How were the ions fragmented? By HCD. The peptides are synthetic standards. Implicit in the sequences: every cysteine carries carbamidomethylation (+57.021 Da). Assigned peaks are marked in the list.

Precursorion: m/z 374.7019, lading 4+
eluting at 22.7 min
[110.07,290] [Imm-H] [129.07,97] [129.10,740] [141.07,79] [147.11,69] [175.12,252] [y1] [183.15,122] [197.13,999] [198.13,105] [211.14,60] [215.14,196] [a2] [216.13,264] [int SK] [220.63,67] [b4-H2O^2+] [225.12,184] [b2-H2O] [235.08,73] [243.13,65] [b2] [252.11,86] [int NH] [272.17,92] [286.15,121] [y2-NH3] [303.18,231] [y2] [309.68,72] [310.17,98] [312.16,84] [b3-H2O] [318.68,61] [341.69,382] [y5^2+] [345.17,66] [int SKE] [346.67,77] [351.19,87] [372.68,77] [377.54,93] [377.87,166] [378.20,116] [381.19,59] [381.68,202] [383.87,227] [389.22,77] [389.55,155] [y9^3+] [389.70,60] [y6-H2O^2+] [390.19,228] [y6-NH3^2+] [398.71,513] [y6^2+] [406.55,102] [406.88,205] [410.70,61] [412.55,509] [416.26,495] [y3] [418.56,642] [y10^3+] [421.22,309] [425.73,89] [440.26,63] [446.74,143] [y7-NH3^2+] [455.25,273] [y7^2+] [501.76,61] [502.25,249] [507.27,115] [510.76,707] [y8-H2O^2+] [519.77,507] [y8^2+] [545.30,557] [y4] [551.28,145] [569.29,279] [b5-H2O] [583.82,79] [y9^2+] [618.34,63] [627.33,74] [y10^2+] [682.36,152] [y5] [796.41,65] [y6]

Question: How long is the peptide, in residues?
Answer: The peptide has 12 residues.

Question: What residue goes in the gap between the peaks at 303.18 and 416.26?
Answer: The two peaks differ by 113.08; this matches leucine or isoleucine (L/I), residue mass 113.08.

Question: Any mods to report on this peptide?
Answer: No, there is none to report.

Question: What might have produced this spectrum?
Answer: ELSKELNHEIQR
Estimated confidence: very high, 99%

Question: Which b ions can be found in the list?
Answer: b2.